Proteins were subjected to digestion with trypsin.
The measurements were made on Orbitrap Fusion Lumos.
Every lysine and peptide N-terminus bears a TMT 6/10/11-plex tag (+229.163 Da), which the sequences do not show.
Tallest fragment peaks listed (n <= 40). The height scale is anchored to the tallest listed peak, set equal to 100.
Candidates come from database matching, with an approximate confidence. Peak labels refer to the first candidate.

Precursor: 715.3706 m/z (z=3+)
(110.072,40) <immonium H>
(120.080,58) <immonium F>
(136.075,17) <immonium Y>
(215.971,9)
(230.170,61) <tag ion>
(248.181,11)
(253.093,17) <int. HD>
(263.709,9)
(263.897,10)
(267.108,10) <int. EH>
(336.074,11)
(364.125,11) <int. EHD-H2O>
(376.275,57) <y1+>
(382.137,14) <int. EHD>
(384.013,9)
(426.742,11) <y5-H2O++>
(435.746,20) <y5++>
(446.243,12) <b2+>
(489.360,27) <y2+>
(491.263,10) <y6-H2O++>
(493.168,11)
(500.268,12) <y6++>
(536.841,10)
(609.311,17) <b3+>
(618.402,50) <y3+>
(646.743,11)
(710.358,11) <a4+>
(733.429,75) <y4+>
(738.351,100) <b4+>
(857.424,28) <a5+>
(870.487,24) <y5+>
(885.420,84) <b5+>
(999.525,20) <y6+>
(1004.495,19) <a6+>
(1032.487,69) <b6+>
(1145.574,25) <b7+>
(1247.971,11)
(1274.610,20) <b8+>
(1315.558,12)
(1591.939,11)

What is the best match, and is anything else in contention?
#1 DTYEFFIEHDELK 0.99

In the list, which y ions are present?
y1, y2, y3, y4, y5 and y6.

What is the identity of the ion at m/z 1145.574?
Peak at m/z 1145.574, assigned b7+: the first 7 residues (DTYEFFI), charge 1+.